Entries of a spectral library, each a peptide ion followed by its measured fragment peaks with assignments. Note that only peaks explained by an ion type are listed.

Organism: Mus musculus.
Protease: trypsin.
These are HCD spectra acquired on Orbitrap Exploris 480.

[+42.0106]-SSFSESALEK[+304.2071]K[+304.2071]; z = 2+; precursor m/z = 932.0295
• 120.081 (rel. 100.0) = Imm-F
• 199.073 (rel. 19.3) = b2-H2O+
• 217.083 (rel. 10.5) = b2+
• 305.216 (rel. 35.1) = cleaved tag
• 336.157 (rel. 13.2) = a3+
• 346.142 (rel. 33.7) = b3-H2O+
• 364.152 (rel. 36.8) = b3+
• 433.174 (rel. 32.2) = b4-H2O+
• 451.185 (rel. 24.9) = b4+
• 451.323 (rel. 66.8) = y1+
• 562.218 (rel. 23.6) = b5-H2O+
• 598.901 (rel. 15.5) = y5++
• 642.417 (rel. 21.9) = y6++
• 649.250 (rel. 19.4) = b6-H2O+
• 706.939 (rel. 7.8) = y7++
• 720.288 (rel. 21.3) = b7-H2O+
• 750.456 (rel. 11.0) = y8++
• 867.507 (rel. 7.7) = y10++
• 883.628 (rel. 29.6) = y2+
• 923.022 (rel. 14.5) = prec-H2O++
• 1012.671 (rel. 27.4) = y3+
• 1125.757 (rel. 25.2) = y4+
• 1196.793 (rel. 18.6) = y5+
• 1283.828 (rel. 24.6) = y6+
• 1384.737 (rel. 7.2) = a10+
• 1412.732 (rel. 19.3) = b10+
• 1499.906 (rel. 10.9) = y8+
P(correct): 99%

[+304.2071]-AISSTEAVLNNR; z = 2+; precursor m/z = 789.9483
• 175.120 (rel. 59.6) = y1+
• 272.137 (rel. 26.8) = y2-NH3+
• 289.164 (rel. 18.3) = y2+
• 305.216 (rel. 32.0) = cleaved tag
• 348.258 (rel. 21.3) = a1+
• 376.253 (rel. 100.0) = b1+
• 386.181 (rel. 30.5) = y3-NH3+
• 403.207 (rel. 14.2) = y3+
• 461.344 (rel. 18.2) = a2+
• 489.339 (rel. 50.6) = b2+
• 499.265 (rel. 14.1) = y4-NH3+
• 516.291 (rel. 28.3) = y4+
• 548.377 (rel. 24.1) = a3+
• 576.371 (rel. 28.1) = b3+
• 615.360 (rel. 9.0) = y5+
• 663.403 (rel. 18.5) = b4+
• 686.398 (rel. 68.3) = y6+
• 746.441 (rel. 13.1) = b5-H2O+
• 764.453 (rel. 12.4) = b5+
• 780.942 (rel. 19.3) = prec-H2O++
• 781.440 (rel. 20.2) = prec-NH3++
• 815.441 (rel. 21.6) = y7+
• 893.495 (rel. 46.0) = b6+
• 916.490 (rel. 14.8) = y8+
• 964.533 (rel. 74.8) = b7+
• 1003.522 (rel. 25.5) = y9+
• 1063.601 (rel. 36.1) = b8+
• 1090.555 (rel. 83.1) = y10+
• 1203.639 (rel. 64.2) = y11+
P(correct): 99%

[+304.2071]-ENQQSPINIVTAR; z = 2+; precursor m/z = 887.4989
• 175.120 (rel. 78.0) = y1+
• 229.131 (rel. 12.4) = y2-NH3+
• 246.158 (rel. 23.1) = y2+
• 305.216 (rel. 13.3) = cleaved tag
• 325.189 (rel. 42.1) = int(PIN)
• 330.179 (rel. 13.3) = y3-NH3+
• 347.206 (rel. 32.3) = y3+
• 406.264 (rel. 20.0) = a1+
• 412.222 (rel. 14.4) = int(SPIN)
• 434.260 (rel. 66.0) = b1+
• 438.275 (rel. 20.0) = int(PINI)
• 446.275 (rel. 30.9) = y4+
• 537.342 (rel. 12.2) = int(PINIV)
• 548.304 (rel. 36.1) = b2+
• 559.359 (rel. 23.8) = y5+
• 648.367 (rel. 22.1) = a3+
• 656.377 (rel. 21.9) = y6-NH3+
• 673.402 (rel. 26.5) = y6+
• 676.363 (rel. 44.7) = b3+
• 776.427 (rel. 18.6) = a4+
• 804.422 (rel. 70.0) = b4+
• 863.461 (rel. 13.5) = a5+
• 873.445 (rel. 23.2) = b5-H2O+
• 878.495 (rel. 22.1) = prec-H2O++
• 878.986 (rel. 66.4) = prec-NH3++
• 883.541 (rel. 97.0) = y8+
• 891.455 (rel. 100.0) = b5+
• 970.573 (rel. 87.9) = y9+
• 1081.606 (rel. 12.4) = y10-NH3+
• 1098.633 (rel. 50.5) = y10+
• 1101.593 (rel. 29.9) = b7+
• 1209.665 (rel. 15.2) = y11-NH3+
• 1215.637 (rel. 41.3) = b8+
• 1226.692 (rel. 38.5) = y11+
• 1323.709 (rel. 23.2) = y12-NH3+
• 1328.717 (rel. 21.9) = b9+
• 1340.736 (rel. 90.6) = y12+
P(correct): 99%